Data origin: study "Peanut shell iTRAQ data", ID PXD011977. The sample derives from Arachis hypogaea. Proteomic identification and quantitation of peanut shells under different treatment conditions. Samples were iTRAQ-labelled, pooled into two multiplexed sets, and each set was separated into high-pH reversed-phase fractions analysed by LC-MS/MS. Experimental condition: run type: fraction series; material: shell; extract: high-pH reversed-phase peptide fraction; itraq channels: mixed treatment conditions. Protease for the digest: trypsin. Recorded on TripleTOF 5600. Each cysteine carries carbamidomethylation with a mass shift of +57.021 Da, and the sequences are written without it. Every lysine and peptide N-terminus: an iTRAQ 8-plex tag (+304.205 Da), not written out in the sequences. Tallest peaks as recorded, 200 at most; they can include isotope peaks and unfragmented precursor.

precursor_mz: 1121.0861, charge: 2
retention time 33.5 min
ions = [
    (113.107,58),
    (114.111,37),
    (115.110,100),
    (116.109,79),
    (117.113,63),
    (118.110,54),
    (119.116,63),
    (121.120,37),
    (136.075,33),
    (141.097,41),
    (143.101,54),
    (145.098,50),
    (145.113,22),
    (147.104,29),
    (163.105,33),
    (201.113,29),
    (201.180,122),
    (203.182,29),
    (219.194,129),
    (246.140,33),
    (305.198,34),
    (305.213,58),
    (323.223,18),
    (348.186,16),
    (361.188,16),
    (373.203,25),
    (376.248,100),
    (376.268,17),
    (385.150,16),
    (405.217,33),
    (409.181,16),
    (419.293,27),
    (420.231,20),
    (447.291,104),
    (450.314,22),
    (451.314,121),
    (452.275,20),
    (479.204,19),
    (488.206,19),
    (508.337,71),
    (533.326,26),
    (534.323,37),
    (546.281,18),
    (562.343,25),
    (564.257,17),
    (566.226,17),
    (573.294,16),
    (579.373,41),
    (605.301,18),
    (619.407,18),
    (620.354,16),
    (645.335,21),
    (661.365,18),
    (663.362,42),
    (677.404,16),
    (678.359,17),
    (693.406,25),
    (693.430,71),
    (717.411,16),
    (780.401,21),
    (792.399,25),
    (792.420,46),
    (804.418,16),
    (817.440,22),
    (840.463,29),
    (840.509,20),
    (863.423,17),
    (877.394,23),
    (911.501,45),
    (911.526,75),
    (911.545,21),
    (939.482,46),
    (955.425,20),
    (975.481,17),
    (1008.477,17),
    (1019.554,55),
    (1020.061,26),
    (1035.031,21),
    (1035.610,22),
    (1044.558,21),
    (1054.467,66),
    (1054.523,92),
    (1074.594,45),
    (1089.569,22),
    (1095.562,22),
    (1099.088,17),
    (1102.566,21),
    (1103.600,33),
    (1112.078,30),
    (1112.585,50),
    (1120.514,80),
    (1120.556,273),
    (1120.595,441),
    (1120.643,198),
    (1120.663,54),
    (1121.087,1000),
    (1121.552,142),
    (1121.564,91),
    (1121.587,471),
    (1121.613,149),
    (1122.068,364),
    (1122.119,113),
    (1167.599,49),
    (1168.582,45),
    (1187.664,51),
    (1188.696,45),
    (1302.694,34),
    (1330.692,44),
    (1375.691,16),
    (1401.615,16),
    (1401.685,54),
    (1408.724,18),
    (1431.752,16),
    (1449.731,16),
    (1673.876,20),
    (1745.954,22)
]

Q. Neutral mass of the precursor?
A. 2240.158 Da, from (m/z − 1.00728) × 2.

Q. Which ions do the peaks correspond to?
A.
- y(1), 451.314
- y(2), 508.337
- y(3), 579.373
- y(4), 693.430
- y(6), 911.526
- y(7), 1074.594
- y(8), 1187.664
- y(9), 1302.694
- b(1), 376.248
- b(2), 447.291
- b(3), 534.323
- b(4), 663.362
- b(5), 792.399
- b(6), 939.482
- b(8), 1167.599
- b(10), 1401.685
- y(3)-NH3, 562.343
- y(10)-H2O, 1431.752
- a(2), 419.293
- p-H2O++, 1112.078
- p-NH3++, 1112.585
- p++, 1121.087
- imm. Y, 136.075
- cleaved tag, 305.213
- tag reporter, 113.107
- tag reporter, 114.111
- tag reporter, 115.110
- tag reporter, 116.109
- tag reporter, 117.113
- tag reporter, 118.110
- tag reporter, 119.116
- tag reporter, 121.120
- p++ iso1, 1121.587

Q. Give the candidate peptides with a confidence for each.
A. AASEEFDLYAFNAGK 99%

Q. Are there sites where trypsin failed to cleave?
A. It has none.